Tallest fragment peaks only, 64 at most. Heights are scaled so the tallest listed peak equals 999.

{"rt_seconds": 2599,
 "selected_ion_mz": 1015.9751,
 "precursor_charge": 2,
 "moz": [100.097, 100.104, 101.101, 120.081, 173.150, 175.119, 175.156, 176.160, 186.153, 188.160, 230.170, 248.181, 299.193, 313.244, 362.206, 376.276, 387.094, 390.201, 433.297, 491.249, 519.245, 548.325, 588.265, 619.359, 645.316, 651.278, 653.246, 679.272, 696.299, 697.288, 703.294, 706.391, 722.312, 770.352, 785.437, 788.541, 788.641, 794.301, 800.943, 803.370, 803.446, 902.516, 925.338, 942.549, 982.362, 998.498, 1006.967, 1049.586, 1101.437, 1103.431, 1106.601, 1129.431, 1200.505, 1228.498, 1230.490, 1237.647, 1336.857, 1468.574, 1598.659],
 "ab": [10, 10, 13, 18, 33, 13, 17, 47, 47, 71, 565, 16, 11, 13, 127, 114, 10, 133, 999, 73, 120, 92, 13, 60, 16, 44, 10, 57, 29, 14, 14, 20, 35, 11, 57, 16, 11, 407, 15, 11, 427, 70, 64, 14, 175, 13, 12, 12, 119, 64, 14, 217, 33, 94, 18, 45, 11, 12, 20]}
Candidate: [TMT6plex]-C[Carbamidomethyl]EC[Carbamidomethyl]DMGFVPSADGK[TMT6plex] - 0.99
PTMs: a TMT 6/10/11-plex tag on the N-terminus, carbamidomethylation on C1, carbamidomethylation on C3 and a TMT 6/10/11-plex tag on K14
Molecular formula: C79[13C]8H137N19[15N]2O28S3
Precursor mass error: +2.1 ppm
Explained intensity: 87%
Backbone bonds with an ion: 13 of 13
Protein match: Fibrillin-1 (Fbn1, Q61554)
Organism: Mus musculus
Neutral mass: 2029.936 Da
Stretches of unproven order: none
Peak annotations: y1 = 376.276, y2 = 433.297, y3 = 548.325, y4 = 619.359, y5 = 706.391, y6 = 803.446, y7 = 902.516, y8 = 1049.586, y9 = 1106.601, y10 = 1237.647, b1 = 390.201, b2 = 519.245, b3 = 679.272, b4 = 794.301, b5 = 925.338, b6 = 982.362, b7 = 1129.431, b8 = 1228.498, b12 = 1598.659, y6-H2O = 785.437, a1 = 362.206, a2 = 491.249, a3 = 651.278, a7 = 1101.437, a8 = 1200.505, precursor-H2O²⁺ = 1006.967, Imm-F = 120.081, tag ion = 230.170

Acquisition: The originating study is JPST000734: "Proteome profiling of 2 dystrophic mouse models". Material from Mus musculus was analysed. The sample: strain: C57BL/6 background; material: tibialis anterior muscle; health: mixed: healthy and Duchenne muscular dystrophy models; time: 80 weeks of age; multiplexed genotypes: wild type, mdx, mdx52 (3 mice each); fraction: IEF fraction 13. Proteolytic enzyme: trypsin. The instrument was Q Exactive, and the fragmentation method was HCD.